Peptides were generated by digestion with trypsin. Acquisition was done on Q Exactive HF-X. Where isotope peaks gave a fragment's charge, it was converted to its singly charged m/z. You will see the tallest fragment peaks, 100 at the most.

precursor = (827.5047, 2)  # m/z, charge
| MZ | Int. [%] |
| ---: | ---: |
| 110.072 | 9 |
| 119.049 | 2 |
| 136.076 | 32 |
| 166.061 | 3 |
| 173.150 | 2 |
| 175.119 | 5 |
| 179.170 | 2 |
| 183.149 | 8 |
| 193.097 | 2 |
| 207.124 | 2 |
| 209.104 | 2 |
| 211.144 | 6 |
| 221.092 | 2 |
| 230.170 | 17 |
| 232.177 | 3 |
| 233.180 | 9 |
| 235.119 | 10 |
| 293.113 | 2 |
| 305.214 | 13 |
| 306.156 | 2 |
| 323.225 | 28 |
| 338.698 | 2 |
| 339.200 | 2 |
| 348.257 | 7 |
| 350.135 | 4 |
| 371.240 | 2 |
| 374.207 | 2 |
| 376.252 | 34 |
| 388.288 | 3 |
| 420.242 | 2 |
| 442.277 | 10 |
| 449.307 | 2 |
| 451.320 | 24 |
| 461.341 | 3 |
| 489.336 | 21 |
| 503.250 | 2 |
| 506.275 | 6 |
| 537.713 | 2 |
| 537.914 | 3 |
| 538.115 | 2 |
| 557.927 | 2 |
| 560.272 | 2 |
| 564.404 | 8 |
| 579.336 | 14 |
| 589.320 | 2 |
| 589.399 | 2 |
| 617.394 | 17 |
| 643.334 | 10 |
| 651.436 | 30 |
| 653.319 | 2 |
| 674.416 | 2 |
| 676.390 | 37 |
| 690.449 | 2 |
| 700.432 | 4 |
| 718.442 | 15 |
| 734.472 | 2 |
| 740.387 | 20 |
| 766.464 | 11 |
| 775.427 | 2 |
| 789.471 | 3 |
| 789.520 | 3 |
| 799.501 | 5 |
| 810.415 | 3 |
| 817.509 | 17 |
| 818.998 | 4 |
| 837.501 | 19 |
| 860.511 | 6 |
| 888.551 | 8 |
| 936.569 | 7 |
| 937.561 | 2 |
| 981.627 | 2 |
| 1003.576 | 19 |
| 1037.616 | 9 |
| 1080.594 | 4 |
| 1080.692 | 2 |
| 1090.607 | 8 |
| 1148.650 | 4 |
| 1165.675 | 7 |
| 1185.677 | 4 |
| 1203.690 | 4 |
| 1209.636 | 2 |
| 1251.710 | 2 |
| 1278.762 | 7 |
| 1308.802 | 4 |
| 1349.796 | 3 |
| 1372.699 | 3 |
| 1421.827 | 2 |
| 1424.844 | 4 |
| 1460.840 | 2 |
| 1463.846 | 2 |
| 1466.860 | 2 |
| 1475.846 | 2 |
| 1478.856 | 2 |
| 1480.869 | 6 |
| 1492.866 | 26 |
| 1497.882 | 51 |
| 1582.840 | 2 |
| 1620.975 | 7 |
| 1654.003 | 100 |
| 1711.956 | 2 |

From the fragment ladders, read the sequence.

Precursor record: m/z 827.5047 | charge 2+ | neutral mass 1652.995 Da.

Series: y; read from: C-terminus; start: water plus a proton (19.018):
y1 451.320: +432.302 = K(+304.21)
y2 564.404: +113.084 = L/I
y3 651.436: +87.032 = S
y4 766.464: +115.028 = D
y5 837.501: +71.037 = A
y6 936.569: +99.068 = V
y7 1037.616: +101.047 = T
y8 1165.675: +128.059 = Q
y9 1278.762: +113.087 = L/I
Between the last y ion and the whole peptide (MH+): 375.24 = A with the terminal +304.21

Beginning at a proton (1.007), read the b ions from the N-terminus:
b1 376.252: +375.245 = A with the terminal +304.21
b2 489.336: +113.084 = L/I
b3 617.394: +128.058 = Q
b4 718.442: +101.048 = T
b5 817.509: +99.067 = V
b6 888.551: +71.042 = A
b7 1003.576: +115.025 = D
b8 1090.607: +87.031 = S
b9 1203.690: +113.083 = L/I
From the last b ion to the whole peptide (MH+ - H2O): 432.30 = K(+304.21)

With a calculated mass of 1652.996 Da, [TMTpro]-AIQTVADSLK[TMTpro] is the matched peptide. The masses do not tell L from I, so that choice is not read from the ladders.

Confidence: 99%
Matched peaks:
* 305.214 = intact tag
* 348.257 = a1
* 376.252 = b1
* 451.320 = y1
* 461.341 = a2
* 489.336 = b2
* 564.404 = y2
* 589.399 = a3
* 617.394 = b3
* 651.436 = y3
* 690.449 = a4
* 700.432 = b4-18
* 718.442 = b4
* 766.464 = y4
* 789.520 = a5
* 799.501 = b5-18
* 817.509 = b5
* 818.998 = precursor-17^2+
* 837.501 = y5
* 888.551 = b6
* 936.569 = y6
* 1003.576 = b7
* 1037.616 = y7
* 1090.607 = b8
* 1148.650 = y8-17
* 1165.675 = y8
* 1185.677 = b9-18
* 1203.690 = b9
* 1278.762 = y9
* 1654.003 = precursor